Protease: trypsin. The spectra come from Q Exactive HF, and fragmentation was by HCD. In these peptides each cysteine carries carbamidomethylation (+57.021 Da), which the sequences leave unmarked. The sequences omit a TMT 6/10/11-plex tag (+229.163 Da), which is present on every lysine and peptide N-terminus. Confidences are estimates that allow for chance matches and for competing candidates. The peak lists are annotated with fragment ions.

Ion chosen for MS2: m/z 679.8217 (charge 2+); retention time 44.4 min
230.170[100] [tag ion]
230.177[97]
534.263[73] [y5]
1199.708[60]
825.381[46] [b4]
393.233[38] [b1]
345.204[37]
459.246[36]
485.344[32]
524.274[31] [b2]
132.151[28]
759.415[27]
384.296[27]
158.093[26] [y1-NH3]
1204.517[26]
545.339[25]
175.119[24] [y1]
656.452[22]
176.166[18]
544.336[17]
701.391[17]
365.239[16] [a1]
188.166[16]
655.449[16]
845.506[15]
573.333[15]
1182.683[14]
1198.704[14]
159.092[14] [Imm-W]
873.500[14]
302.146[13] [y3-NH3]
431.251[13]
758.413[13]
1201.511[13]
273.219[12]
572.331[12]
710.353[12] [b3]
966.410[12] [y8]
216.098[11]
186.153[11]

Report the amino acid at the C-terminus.
The residue is arginine (R).

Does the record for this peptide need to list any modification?
No reportable modification.

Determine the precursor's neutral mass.
It is 1357.629 Da, since (m/z − 1.00728) × 2 gives that value.

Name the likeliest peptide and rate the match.
#1 YMWDSQSGR (very high, 99%)

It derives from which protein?
mRNA turnover protein 4 homolog (MRTO4, Q9UKD2), residues 206 to 214.

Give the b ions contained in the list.
b1, b2, b3 and b4.